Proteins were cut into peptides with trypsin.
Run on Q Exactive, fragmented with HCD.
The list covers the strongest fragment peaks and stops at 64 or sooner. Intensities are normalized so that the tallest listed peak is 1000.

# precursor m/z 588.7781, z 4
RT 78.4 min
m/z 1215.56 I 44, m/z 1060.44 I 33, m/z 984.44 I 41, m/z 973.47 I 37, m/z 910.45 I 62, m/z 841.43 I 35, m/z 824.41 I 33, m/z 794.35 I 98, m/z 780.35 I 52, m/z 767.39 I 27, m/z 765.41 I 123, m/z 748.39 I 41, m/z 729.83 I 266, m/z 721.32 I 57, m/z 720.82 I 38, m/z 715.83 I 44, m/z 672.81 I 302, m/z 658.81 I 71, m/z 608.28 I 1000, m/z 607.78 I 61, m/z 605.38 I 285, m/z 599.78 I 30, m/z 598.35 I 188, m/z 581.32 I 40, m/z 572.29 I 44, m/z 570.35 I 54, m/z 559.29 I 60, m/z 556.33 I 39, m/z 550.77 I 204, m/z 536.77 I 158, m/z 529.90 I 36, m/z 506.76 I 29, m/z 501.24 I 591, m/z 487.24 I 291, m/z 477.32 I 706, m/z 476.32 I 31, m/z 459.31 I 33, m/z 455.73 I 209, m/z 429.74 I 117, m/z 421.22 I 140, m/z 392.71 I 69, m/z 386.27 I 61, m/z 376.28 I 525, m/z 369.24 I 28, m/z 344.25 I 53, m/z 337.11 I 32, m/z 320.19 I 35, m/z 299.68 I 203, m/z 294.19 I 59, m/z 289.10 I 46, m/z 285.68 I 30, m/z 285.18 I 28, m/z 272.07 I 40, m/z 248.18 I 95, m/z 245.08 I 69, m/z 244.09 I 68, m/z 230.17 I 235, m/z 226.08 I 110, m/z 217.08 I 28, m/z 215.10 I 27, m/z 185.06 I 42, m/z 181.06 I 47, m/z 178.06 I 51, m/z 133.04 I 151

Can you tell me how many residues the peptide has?
The peptide is 16 residues long.

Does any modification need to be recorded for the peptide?
Yes. What should be reported: a TMT 6/10/11-plex tag on the N-terminus, carbamidomethylation on C7, carbamidomethylation on C13 and a TMT 6/10/11-plex tag on K16.

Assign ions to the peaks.
376.28 is y1 +K[+229.1629]; 477.32 is y2 +T; 605.38 is y3 +Q; 765.41 is y4 +C[+57.0215]; 386.27 is b1 +[+229.1629]-R; 598.35 is b3 +PD; 299.68 is b3²⁺; 392.71 is b5²⁺ +GE; 841.43 is b6 +G; 421.22 is b6²⁺; 501.24 is b7²⁺ +C[+57.0215]; 550.77 is b8²⁺ +V; 1215.56 is b9 +D; 608.28 is b9²⁺; 672.81 is b10²⁺ +E; 729.83 is b11²⁺ +N; 794.35 is b12²⁺ +E; 459.31 is y2-H2O; 294.19 is y3-H2O²⁺; 748.39 is y4-NH3; 581.32 is b3-NH3; 767.39 is b5-NH3; 824.41 is b6-NH3; 984.44 is b7-NH3; 720.82 is b11-H2O²⁺; 721.32 is b11-NH3²⁺; 215.10 is internal-VD; 217.08 is internal-DE-CO; 226.08 is internal-EN-H2O; 244.09 is internal-EN; 245.08 is internal-DE; 289.10 is internal-C[+57.0215]Q; 133.04 is imm(C(cam)); 230.17 is cleaved tag

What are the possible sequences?
[+229.1629]-RPDGEGC[+57.0215]VDENEC[+57.0215]QTK[+229.1629] (prob. 0.99)

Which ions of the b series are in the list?
b1, b3, b5, b6, b7, b8, b9, b10, b11 and b12.

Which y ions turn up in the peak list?
y1, y2, y3 and y4.